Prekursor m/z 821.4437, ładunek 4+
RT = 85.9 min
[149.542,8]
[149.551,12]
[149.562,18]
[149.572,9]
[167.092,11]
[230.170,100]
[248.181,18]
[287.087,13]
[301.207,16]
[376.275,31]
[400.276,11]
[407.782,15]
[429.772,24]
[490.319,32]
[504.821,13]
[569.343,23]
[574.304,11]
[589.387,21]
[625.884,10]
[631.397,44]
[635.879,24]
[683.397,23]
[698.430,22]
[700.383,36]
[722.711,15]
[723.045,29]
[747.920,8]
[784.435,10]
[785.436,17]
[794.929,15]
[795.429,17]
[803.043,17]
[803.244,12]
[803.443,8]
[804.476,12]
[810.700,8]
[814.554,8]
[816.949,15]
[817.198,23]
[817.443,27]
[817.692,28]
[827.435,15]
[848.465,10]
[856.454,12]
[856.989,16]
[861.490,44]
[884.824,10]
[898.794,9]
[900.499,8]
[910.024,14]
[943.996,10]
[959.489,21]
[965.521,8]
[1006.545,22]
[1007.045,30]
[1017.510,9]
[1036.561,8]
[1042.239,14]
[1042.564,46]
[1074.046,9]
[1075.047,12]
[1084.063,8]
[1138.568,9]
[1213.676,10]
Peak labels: 376.275 y1+; 490.319 y2+; 589.387 y3+; 804.476 y5+; 794.929 y12++; 959.489 y15++; 814.554 b3+; 407.782 b3++; 504.821 b4++; 569.343 b5++; 625.884 b6++; 683.397 b7++; 747.920 b8++; 722.711 b14+++; 898.794 b19+++; 1075.047 b14-NH3++; 230.170 tag ion; 723.045 b14+++ iso1; 795.429 y12++ iso1
Sequences that fit: {"(+229.16)-K(+229.16)VQH(+57.02)ELDEAEERADIAESQVNK(+229.16)": 0.90}
Chemical formula: C131[13C]12H235N36[15N]3O48 | Intensity explained: 36% | Backbone bonds with an ion: 12 of 21 | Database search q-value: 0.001 | Precursor neutral mass: 3281.746 Da | Residues the ladder does not order: K1-Q3, A9-E10, E11-D14, I15-E17, S18-Q19

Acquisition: Species of origin: Sus scrofa domesticus. Experimental condition: strain: Large White; material: myocardial tissue. The digest was prepared with trypsin. Tandem mass spectra were obtained on Orbitrap Fusion by means of HCD fragmentation.